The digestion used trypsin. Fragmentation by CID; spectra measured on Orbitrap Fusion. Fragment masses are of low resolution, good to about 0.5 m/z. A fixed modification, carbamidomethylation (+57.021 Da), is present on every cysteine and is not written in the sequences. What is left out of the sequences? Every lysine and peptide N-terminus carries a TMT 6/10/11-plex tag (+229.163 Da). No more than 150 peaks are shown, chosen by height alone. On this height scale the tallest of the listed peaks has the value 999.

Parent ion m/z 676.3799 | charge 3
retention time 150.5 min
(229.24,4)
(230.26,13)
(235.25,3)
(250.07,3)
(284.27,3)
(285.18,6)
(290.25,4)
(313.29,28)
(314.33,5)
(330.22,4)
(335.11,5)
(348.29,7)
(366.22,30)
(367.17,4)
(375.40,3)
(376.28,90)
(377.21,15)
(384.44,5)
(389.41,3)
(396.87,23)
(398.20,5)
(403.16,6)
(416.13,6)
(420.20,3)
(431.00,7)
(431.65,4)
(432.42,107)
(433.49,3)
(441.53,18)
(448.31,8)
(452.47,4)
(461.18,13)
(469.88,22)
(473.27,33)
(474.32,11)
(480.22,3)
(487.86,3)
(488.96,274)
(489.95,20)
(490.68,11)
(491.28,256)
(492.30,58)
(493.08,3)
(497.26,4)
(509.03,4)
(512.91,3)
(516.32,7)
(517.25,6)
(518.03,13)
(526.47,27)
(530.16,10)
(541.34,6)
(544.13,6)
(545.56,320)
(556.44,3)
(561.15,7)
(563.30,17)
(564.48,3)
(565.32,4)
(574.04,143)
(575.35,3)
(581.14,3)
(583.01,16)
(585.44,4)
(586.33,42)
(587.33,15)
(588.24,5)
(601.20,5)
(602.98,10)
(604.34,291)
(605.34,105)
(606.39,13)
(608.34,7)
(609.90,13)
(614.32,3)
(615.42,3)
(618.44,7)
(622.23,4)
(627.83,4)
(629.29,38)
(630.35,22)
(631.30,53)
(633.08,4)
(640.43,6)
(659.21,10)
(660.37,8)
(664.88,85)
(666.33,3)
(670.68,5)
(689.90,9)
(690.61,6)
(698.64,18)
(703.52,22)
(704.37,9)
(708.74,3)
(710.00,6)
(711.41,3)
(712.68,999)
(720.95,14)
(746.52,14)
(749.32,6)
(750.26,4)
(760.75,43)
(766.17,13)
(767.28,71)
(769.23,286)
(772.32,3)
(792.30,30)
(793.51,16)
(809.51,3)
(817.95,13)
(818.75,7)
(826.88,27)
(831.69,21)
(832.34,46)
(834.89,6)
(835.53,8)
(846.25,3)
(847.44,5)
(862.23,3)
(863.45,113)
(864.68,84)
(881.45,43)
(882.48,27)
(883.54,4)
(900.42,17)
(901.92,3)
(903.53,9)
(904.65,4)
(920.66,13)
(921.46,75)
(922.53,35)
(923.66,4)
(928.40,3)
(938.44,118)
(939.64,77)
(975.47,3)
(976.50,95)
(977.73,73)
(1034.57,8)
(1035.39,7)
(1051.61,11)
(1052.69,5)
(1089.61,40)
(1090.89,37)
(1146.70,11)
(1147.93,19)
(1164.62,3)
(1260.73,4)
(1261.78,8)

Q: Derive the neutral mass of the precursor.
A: M = (m/z − 1.00728) × 3 = 2026.118 Da.

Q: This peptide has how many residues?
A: Residues: 14.

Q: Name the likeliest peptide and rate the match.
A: ADNVYALLGNYLDK
Conf.: 99%

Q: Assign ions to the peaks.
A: y1 376.28, y1 isotope 377.21, b6^2+ or y5-H2O^2+ 432.42, y6^2+ 469.88, y2-H2O 473.27, y2-H2O isotope 474.32, b7^2+ 488.96, y2 491.28, y2 isotope 492.30, y7^2+ 526.47, b8^2+ 545.56, b9^2+ or y8-H2O^2+ 574.04, y3-H2O 586.33, y3-H2O isotope 587.33, y3 604.34, y3 isotope 605.34, b4 629.29, b11-H2O^2+ 703.52, b11^2+ 712.68, y4 767.28, b12^2+ 769.23, b5 792.30, b6 863.45, y5 881.45, y5 isotope 882.48, y6-NH3 921.46, y6-NH3 isotope 922.53, y6 938.44, b7 976.50, b8 1089.61

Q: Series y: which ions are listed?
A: y1, y2, y3, y4, y5, y6 and y7.

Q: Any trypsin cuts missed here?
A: Missed cleavages: none.

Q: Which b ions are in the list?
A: b4, b5, b6, b7, b8, b11 and b12.